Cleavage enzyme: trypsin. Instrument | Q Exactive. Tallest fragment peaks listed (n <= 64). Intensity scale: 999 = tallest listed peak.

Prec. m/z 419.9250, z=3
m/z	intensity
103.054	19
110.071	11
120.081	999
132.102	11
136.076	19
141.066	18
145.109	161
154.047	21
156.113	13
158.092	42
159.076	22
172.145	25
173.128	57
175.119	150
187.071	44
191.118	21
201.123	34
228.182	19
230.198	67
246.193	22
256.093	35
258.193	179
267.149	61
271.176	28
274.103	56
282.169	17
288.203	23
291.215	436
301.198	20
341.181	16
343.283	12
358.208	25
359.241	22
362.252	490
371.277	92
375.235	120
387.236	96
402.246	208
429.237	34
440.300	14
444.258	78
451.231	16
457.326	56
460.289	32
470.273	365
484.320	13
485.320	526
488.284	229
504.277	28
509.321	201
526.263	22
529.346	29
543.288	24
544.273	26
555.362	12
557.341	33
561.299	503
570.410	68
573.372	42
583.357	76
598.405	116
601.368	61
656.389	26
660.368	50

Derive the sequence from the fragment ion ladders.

A neutral mass of 1256.753 Da follows from the precursor at m/z 419.9250 with charge 3+.

y ions: C-terminus first, starting mass water plus a proton (19.018):
y1 175.119: +156.101 = R
y2 288.203: +113.084 = L/I
y3 375.235: +87.032 = S
y4 504.277: +129.042 = E
y5 561.299: +57.022 = G
y6 660.368: +99.069 = V
Remaining mass between the last y ion and MH+: 597.39 = a gap that this step does not resolve

Here is the b series, read from the N-terminus and starting from a proton (1.007):
b1 258.193: +257.186 = L/I with the terminal +144.10
b2 371.277: +113.084 = L/I
b3 485.320: +114.043 = N
b4 598.405: +113.085 = L/I

matched_peptide = (+144.10)-LINLVGESLR; calculated_mass = 1256.757 Da. Note that the steps do not separate L from I.

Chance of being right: 99%
Peak annotations:
175.119: y1
288.203: y2
375.235: y3
504.277: y4
561.299: y5
660.368: y6
258.193: b1
371.277: b2
485.320: b3
598.405: b4
158.092: y1-NH3
271.176: y2-NH3
358.208: y3-NH3
543.288: y5-H2O
544.273: y5-NH3
230.198: a1
343.283: a2
457.326: a3
570.410: a4
256.093: internal GES-H2O
274.103: internal GES
145.109: intact tag